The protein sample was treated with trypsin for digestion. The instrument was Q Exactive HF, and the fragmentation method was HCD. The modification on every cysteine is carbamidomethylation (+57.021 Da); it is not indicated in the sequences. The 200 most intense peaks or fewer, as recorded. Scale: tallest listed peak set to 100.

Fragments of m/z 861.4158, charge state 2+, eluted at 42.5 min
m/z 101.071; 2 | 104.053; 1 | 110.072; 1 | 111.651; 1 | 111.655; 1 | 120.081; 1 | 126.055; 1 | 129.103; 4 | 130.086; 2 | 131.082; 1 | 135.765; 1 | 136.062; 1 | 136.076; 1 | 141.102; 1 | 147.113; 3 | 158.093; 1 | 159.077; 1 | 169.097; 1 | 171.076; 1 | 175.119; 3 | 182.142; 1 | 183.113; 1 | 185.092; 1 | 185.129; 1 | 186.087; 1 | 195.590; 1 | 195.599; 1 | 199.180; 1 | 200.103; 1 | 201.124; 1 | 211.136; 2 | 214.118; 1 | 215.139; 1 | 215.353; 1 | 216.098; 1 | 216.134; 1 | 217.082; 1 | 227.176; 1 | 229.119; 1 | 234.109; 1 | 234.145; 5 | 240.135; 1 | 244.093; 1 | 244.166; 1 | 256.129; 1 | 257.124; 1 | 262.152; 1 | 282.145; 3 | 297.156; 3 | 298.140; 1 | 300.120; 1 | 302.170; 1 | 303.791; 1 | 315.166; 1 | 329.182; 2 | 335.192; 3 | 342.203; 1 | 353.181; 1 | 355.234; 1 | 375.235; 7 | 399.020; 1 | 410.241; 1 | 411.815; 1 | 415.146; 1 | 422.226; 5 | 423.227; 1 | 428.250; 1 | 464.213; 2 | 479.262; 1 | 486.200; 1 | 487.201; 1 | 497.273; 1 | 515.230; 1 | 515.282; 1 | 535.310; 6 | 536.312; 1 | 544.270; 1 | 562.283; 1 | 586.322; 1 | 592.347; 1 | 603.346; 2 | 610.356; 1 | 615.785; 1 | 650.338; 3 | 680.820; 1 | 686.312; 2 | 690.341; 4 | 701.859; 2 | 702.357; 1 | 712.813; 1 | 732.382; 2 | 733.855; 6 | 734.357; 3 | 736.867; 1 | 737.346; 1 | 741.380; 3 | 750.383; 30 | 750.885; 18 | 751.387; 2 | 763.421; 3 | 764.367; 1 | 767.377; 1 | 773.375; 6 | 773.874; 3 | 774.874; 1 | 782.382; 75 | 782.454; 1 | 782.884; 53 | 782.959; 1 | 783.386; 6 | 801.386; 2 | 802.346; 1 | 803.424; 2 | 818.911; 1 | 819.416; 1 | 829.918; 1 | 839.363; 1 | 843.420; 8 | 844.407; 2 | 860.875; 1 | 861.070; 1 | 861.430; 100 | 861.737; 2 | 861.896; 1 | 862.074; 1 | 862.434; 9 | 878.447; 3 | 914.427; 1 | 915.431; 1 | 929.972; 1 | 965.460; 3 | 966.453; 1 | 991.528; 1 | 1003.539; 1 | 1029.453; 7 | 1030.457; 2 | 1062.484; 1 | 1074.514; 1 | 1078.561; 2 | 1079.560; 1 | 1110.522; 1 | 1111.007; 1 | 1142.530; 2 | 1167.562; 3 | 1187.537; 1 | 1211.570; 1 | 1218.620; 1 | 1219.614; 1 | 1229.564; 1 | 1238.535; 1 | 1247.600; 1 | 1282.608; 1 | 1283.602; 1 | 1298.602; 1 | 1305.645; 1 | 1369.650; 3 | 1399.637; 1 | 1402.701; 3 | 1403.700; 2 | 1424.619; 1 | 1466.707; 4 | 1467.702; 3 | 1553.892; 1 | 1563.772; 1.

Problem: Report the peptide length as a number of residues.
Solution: The peptide has 17 residues.

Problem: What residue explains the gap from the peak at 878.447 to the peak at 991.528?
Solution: Taking the difference yields 113.081, in agreement with leucine or isoleucine (L/I), residue mass 113.084.

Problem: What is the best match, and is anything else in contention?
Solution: SAPPSGM[Oxidation]SIDIDISTSK [99%]

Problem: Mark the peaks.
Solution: 104.053 [Imm-M]; 129.103 [y1-H2O]; 130.086 [y1-NH3]; 131.082 [a2]; 141.102 [internal-AP-CO]; 147.113 [y1]; 159.077 [b2]; 169.097 [internal-AP]; 183.113 [internal-SI-H2O]; 185.092 [internal-PS]; 201.124 [internal-SI]; 216.134 [y2-H2O]; 229.119 [internal-ID]; 234.145 [y2]; 256.129 [b3]; 282.145 [internal-PPS]; 302.170 [internal-IST]; 335.192 [y3]; 342.203 [internal-IDI]; 353.181 [b4]; 422.226 [y4]; 423.227 [y4 iso1]; 486.200 [internal-PPSGM[Oxidation]]; 535.310 [y5]; 536.312 [y5 iso1]; 650.338 [y6]; 701.859 [y14-CH4SO++]; 702.357 [y14-CH4SO++ iso1]; 733.855 [y14++]; 734.357 [y14++ iso1]; 750.383 [y15-CH4SO++]; 750.885 [y15-CH4SO++ iso1]; 751.387 [y15-CH4SO++ iso2]; 763.421 [y7]; 773.375 [y15-H2O++]; 773.874 [y15-H2O++ iso1]; 782.382 [y15++]; 782.884 [y15++ iso1]; 783.386 [y15++ iso2]; 878.447 [y8]; 991.528 [y9]; 1078.561 [y10]; 1079.560 [y10 iso1]; 1218.620 [y12-CH4SO]; 1219.614 [y12-CH4SO iso1]; 1369.650 [y13]; 1402.701 [y14-CH4SO]; 1403.700 [y14-CH4SO iso1]; 1466.707 [y14]; 1467.702 [y14 iso1]

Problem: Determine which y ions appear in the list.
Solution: y1, y2, y3, y4, y5, y6, y7, y8, y9, y10, y13, y14 and y15.

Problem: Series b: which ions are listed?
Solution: b2, b3 and b4.